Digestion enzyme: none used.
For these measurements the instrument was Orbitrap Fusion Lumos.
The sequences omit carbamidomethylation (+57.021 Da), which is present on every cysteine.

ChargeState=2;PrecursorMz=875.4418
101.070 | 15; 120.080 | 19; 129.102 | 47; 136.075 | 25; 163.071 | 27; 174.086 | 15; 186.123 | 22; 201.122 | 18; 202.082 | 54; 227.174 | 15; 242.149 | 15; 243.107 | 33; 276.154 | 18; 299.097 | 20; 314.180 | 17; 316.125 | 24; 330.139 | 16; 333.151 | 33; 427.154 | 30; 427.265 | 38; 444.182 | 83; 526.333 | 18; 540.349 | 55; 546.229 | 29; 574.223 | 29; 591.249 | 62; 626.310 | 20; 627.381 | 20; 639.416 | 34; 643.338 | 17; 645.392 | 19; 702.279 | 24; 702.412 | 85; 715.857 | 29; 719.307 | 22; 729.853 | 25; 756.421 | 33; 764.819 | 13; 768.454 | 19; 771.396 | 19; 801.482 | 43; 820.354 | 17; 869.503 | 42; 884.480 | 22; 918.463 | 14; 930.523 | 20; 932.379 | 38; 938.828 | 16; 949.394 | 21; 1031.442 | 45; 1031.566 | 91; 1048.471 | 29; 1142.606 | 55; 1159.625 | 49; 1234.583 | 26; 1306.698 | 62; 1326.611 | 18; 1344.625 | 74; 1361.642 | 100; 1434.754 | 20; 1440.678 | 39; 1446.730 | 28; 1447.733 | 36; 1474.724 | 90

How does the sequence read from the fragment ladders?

The precursor at m/z 875.4418, charge 2+, has a neutral mass of 1748.869 Da.

y series | from C-terminus | start H2O + H+ (19.018):
y2 163.071: +144.053 = a gap, perhaps G + S
y3 276.154: +113.083 = L/I
y? 645.392: +369.238 = an unassigned stretch
y? 702.412: +57.020 = G
y? 801.482: +99.070 = V
y? 930.523: +129.041 = E
y? 1031.566: +101.043 = T
y? 1159.625: +128.059 = Q
y? 1306.698: +147.073 = F
y? 1434.754: +128.056 = Q
The last y ion falls 315.12 short of MH+, which corresponds to a gap, perhaps E + W

From a start of one proton (1.007), the b ions read from the N-terminal end:
b2 202.082: +201.075 = a gap, perhaps N + S
b3 316.125: +114.043 = N
b4 444.182: +128.057 = Q
b5 591.249: +147.067 = F
b6 719.307: +128.058 = Q
b7 820.354: +101.047 = T
b8 949.394: +129.040 = E
b9 1048.471: +99.077 = V
b? 1361.642: +313.171 = an unassigned stretch
b? 1474.724: +113.082 = L/I
The gap from the last b ion to the whole peptide (MH+, less water) is 257.14, which corresponds to a gap, perhaps E + K, or R + T

Across the two ladders, b 1361.642 to the complement of y 645.392: 256.15 = a gap, perhaps K + Q

Partial sequence: [201.075 Da]NQFQTEVG[256.15 Da]LL[144.053 Da]. Each L may be isoleucine.

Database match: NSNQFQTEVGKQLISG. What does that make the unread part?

Gap 201.075 -> NS (201.075)
Gap 256.15 -> KQ (256.154)
Gap 144.053 -> SG (144.053)
The peptide's calculated mass is 1748.869 Da.

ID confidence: 0.99
Matched peaks:
b12 1361.642
y10 1031.566
b13 1474.724
y7 702.412
b4 444.182
b12-17 1344.625
y12 1306.698
b5 591.249
y11-17 1142.606
b2 202.082
y11 1159.625
b9-17 1031.442
y8 801.482
b8-17 932.379
int. GKQL 427.265
a13 iso1 1447.733
int. NQ 243.107
b4-17 427.154
b9 1048.471
b5-17 574.223
a13 1446.730
y2 163.071
b3 316.125
b6-17 702.279
int. GK 186.123
b6 719.307
b8 949.394
y9 930.523
y6-18 627.381
b3-17 299.097
y13 1434.754
y6 645.392
imm(F) 120.080
y3 276.154
int. IS 201.122
int. GKQ 314.180
b7 820.354
int. SNQ 330.139
int. LI 227.174
imm(Q) 101.070
a2 174.086
int. QL 242.149